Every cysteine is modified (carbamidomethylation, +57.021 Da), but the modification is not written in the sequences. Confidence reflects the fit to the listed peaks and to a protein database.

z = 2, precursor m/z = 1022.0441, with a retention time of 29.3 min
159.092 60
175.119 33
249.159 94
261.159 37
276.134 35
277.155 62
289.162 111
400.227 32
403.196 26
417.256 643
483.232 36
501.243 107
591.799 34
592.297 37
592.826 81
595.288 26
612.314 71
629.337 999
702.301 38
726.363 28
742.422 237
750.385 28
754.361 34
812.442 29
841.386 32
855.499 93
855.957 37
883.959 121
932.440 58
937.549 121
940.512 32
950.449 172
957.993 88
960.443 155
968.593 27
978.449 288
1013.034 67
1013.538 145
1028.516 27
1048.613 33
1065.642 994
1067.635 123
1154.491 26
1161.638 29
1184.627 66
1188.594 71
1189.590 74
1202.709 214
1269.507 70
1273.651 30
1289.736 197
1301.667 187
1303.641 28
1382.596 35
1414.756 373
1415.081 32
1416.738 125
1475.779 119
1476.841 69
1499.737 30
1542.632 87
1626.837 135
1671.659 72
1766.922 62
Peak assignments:
| m/z | ion |
|---|---|
| 417.256 | y3 |
| 629.337 | y5 |
| 742.422 | y6 |
| 855.499 | y7 |
| 968.593 | y8 |
| 1065.642 | y9 |
| 1202.709 | y10 |
| 1289.736 | y11 |
| 1766.922 | y15 |
| 883.959 | y15(2+) |
| 940.512 | y16(2+) |
| 277.155 | b2 |
| 754.361 | b6 |
| 841.386 | b7 |
| 978.449 | b8 |
| 1188.594 | b10 |
| 1301.667 | b11 |
| 1414.756 | b12 |
| 1626.837 | b14 |
| 400.227 | y3-NH3 |
| 612.314 | y5-NH3 |
| 1048.613 | y9-NH3 |
| 403.196 | b4-H2O |
| 960.443 | b8-H2O |
| 249.159 | a2 |
| 726.363 | a6 |
| 950.449 | a8 |
| 1013.034 | precursor-H2O(2+) |
| 1013.538 | precursor-NH3(2+) |
| 483.232 | internal PDNR |
| 159.092 | Imm-W |
| 1189.590 | b10+i |
Candidate peptides:
  YIGSFWSHPLLIPDNRK: 0.99
Mods: none; Share of listed intensity explained: 76%; Cleavages seen: 10 of 16; Residues the ladder does not order: G3-W6, P13-D14, N15-K17

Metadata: The analysed material came from Homo sapiens. The sample: run type: fraction series; strain: Hep3B; material: cells; health: hepatocellular carcinoma; method: Q Exactive, data-dependent LC-MS/MS; fraction: fraction 21. Tandem mass spectra were obtained by HCD.